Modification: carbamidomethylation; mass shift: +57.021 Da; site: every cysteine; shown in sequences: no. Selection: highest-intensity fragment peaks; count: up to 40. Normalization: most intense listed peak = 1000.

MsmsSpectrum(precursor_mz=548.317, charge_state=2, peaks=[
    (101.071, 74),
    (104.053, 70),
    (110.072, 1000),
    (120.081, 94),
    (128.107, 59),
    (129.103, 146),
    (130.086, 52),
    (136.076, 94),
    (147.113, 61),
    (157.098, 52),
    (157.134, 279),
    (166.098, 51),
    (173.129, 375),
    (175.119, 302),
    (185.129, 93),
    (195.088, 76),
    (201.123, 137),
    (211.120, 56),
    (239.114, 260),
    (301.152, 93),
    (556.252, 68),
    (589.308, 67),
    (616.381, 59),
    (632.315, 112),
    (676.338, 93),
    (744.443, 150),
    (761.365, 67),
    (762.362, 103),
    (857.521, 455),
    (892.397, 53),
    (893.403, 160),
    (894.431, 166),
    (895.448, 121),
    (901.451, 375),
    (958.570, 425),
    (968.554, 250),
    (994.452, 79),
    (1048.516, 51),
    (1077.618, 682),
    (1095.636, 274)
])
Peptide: HTLQQSLLR
Match confidence: 99%
Modified residues: none | Elemental formula: C47H82N16O14 | Theoretical neutral mass: 1094.6196 Da | Share of listed intensity explained: 42% | Observed mass: 1094.619 Da | Order taken from the database: Q5-L8
Annotation:
  175.119 y1 +R
  616.381 y5
  744.443 y6 +Q
  857.521 y7 +L
  958.570 y8 +T
  239.114 b2 +HT
  211.120 a2
  1095.636 precursor
  101.071 imm(Q)
  110.072 imm(H)

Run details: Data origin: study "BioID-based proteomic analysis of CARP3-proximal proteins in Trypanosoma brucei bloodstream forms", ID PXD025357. Organism: Trypanosoma brucei. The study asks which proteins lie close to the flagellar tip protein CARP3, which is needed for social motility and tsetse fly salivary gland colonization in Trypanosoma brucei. Conditions of this sample: material: cells; time: bloodstream form. Proteins were proteolysed with trypsin. What were the spectra measured on? Q Exactive. The peak lists were processed by MaxQuant, which moves fragments of known charge to their 1+ m/z.